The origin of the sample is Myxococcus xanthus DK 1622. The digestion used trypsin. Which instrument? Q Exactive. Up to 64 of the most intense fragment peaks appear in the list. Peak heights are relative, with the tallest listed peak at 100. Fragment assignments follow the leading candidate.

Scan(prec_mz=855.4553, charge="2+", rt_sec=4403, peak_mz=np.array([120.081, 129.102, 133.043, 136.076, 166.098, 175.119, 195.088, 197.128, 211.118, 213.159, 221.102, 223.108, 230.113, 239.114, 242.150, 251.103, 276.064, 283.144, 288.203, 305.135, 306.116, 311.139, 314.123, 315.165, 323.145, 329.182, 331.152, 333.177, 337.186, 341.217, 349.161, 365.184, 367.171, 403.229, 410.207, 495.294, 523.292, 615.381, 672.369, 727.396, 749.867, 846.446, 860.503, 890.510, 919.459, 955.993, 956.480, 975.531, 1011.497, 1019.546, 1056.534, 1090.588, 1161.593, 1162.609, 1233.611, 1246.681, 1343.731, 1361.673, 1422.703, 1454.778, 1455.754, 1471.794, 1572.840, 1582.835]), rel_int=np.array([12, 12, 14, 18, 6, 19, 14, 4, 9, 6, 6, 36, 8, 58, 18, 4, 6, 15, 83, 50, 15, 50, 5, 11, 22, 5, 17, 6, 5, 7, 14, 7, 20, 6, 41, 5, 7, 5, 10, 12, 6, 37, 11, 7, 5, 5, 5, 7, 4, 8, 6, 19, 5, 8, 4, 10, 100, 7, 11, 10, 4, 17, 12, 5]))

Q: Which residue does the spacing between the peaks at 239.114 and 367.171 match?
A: Subtraction gives 128.057, which matches the residue mass of glutamine (Q) (128.059).

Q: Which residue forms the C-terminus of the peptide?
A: Arginine [R].

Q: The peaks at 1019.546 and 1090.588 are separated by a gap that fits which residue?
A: Observed 71.042, residue mass 71.037, matched to alanine (A).

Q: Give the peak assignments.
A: 175.119: y1 +R, 288.203: y2 +L, 403.229: y3 +D, 615.381: y5 +LV, 890.510: y7 +QF, 1019.546: y8 +E, 1090.588: y9 +A, 1246.681: y11 +GV, 1343.731: y12 +P, 672.369: y12^2, 1471.794: y13 +Q, 1572.840: y14 +T, 239.114: b2 +HT, 367.171: b3 +Q, 1422.703: b13, 727.396: y13-18^2, 221.102: b2-18, 349.161: b3-18, 211.118: a2, 846.446: precursor-18^2, 213.159: internal-LV, 230.113: internal-TQ, 120.081: F immonium

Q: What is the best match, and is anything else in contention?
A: HTQPGVAEQFLVDLR [0.99]

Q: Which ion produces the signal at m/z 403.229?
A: The peak at m/z 403.229 comes from y3, that is, the last 3 residues (DLR), charge 1+.

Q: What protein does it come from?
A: Sphingosine-1-phosphate lyase (MXAN_2880, Q1D8D2), residues 449 to 463.

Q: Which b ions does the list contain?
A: b2, b3 and b13.